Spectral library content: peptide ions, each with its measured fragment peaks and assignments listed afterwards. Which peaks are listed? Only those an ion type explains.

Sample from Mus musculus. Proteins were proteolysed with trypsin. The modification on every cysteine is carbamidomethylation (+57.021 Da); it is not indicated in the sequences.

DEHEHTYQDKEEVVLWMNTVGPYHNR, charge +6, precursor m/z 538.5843
> 101.071:5 immonium Q
> 102.056:4 immonium E
> 104.053:25 immonium M
> 110.072:12 immonium H
> 127.086:5 int GP-CO
> 136.075:19 immonium Y
> 155.080:5 int GP
> 159.092:100 immonium W
> 173.129:12 int TV-CO
> 175.119:8 y_1
> 183.112:7 int TV-H2O
> 188.102:4 int NT-CO
> 198.087:5 int NT-H2O
> 201.122:5 int TV
> 216.097:8 int NT
> 289.162:10 y_2
> 295.145:4 y_4(2+)
> 343.671:19 y_5(2+)
> 372.182:46 y_6(2+)
> 382.134:6 b_3
> 421.717:17 y_7(2+)
> 426.221:13 y_3
> 463.236:6 y_8-H2O(2+)
> 472.238:9 y_8(2+)
> 520.255:11 y_9-H2O(2+)
> 529.264:8 y_9(2+)
> 586.268:5 y_10-NH3(2+)
> 589.283:12 y_4
> 648.232:6 b_5
> 686.331:14 y_5
> 706.789:5 b_11(2+)
> 726.329:4 y_6-NH3
> 743.357:60 y_6
> 771.309:12 b_12(2+)
> 811.835:6 b_13-H2O(2+)
> 820.845:21 b_13(2+)
> 842.433:10 y_7
> 870.374:14 b_14(2+)
> 926.918:6 b_15(2+)
> 927.418:9 b_15(2+) M+1
> 1155.429:7 b_9
How sure: 99%

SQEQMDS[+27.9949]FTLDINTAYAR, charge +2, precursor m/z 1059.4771
> 101.071:7 immonium Q
> 104.053:7 immonium M
> 120.081:10 immonium F
> 136.076:7 immonium Y
> 175.119:33 y_1
> 188.103:6 a_2
> 198.087:7 b_2-H2O
> 199.071:17 b_2-NH3
> 216.098:100 b_2
> 240.098:25 int QE-H2O
> 246.156:23 y_2
> 258.108:28 int QE
> 328.116:8 b_3-NH3
> 345.140:48 b_3
> 375.134:10 int QMD
> 409.219:27 y_3
> 456.175:10 b_4-NH3
> 473.198:22 b_4
> 480.257:22 y_4
> 581.306:18 y_5
> 604.242:11 b_5
> 695.347:48 y_6
> 808.431:64 y_7
> 878.405:9 y_15-H2O(2+)
> 923.459:65 y_8
> 1036.544:56 y_9
> 1137.586:49 y_10
> 1284.656:31 y_11
> 1381.662:8 y_12-H2O
> 1399.682:30 y_12
> 1497.686:6 y_13-NH3
> 1514.719:53 y_13
> 1645.751:31 y_14
> 1646.754:38 y_14 M+1
> 1756.798:7 y_15-NH3
How sure: 90%

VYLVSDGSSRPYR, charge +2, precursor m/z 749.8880
> 136.076:100 immonium Y
> 175.119:22 y_1
> 235.144:14 a_2
> 263.139:27 b_2
> 376.224:15 b_3
> 411.714:62 y_7(2+)
> 435.235:10 y_3
> 618.821:8 y_11(2+)
> 700.355:7 y_12(2+)
> 740.880:14 p-H2O(2+)
> 741.372:8 p-NH3(2+)
> 822.426:9 y_7
> 1007.451:13 y_9-NH3
> 1024.483:6 y_9
> 1064.539:6 b_10
> 1106.518:10 y_10-NH3
> 1219.609:5 y_11-NH3
How sure: 99%